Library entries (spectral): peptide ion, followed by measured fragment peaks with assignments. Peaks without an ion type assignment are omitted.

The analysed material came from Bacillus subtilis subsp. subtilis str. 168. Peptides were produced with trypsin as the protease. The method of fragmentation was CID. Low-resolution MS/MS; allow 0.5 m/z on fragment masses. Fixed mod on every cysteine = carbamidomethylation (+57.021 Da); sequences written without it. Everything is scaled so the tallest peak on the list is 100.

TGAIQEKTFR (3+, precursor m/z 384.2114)
[131.1, 3] [a2], [159.0, 8] [b2], [175.1, 14] [y1], [230.1, 3] [b3], [404.8, 5] [y6^2], [423.2, 2] [y3]
[461.4, 31] [y7^2], [496.9, 94] [y8^2], [525.4, 100] [y9^2]
Match confidence: secure